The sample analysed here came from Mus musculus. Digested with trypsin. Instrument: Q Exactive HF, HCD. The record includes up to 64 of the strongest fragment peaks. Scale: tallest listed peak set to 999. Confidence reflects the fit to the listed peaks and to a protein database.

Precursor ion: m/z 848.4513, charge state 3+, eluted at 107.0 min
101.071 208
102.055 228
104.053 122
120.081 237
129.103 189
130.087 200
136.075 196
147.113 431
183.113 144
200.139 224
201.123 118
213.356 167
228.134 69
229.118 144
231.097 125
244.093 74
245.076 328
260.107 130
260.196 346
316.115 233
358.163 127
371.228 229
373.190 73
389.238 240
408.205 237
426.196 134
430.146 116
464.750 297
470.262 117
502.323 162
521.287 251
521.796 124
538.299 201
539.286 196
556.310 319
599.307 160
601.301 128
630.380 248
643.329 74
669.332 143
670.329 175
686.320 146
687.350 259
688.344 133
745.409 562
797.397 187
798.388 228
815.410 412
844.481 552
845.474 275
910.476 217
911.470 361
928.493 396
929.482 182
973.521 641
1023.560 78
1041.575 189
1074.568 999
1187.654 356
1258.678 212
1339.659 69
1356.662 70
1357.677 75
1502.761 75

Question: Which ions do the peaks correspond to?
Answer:
| m/z | ion |
|---|---|
| 101.071 | a1 |
| 102.055 | immonium E |
| 104.053 | immonium M |
| 129.103 | y1-H2O |
| 130.087 | y1-NH3 |
| 147.113 | y1 |
| 200.139 | a2 |
| 201.123 | LD-CO internal |
| 228.134 | b2 |
| 229.118 | LD internal |
| 231.097 | TE internal |
| 244.093 | DQ internal |
| 245.076 | DE internal |
| 260.107 | MQ internal |
| 260.196 | y2 |
| 316.115 | DEA internal |
| 358.163 | LDE internal |
| 371.228 | y3-H2O |
| 373.190 | LMQ internal |
| 389.238 | y3 |
| 426.196 | b4-NH3 |
| 470.262 | QLLD internal |
| 502.323 | y4 |
| 538.299 | b5-H2O |
| 539.286 | b5-NH3 |
| 556.310 | b5 |
| 630.380 | y5 |
| 669.332 | b6-H2O |
| 670.329 | b6-NH3 |
| 687.350 | b6 |
| 745.409 | y6 |
| 797.397 | b7-H2O |
| 798.388 | b7-NH3 |
| 815.410 | b7 |
| 844.481 | y7 |
| 910.476 | b8-H2O |
| 911.470 | b8-NH3 |
| 928.493 | b8 |
| 973.521 | y8 |
| 1023.560 | b9-H2O |
| 1041.575 | b9 |
| 1074.568 | y9 |
| 1187.654 | y10 |
| 1258.678 | y11 |
| 1339.659 | b12-NH3 |
| 1502.761 | y13 |

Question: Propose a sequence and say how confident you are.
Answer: QVNTLMQLLDEALTEVDQIELK [99%]

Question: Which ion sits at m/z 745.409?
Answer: m/z 745.409 is assigned as y6, that is, the last 6 residues (DQIELK), charge 1+.

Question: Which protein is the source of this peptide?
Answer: Exocyst complex component 1 (Exoc1, Q8R3S6), residues 213 to 234.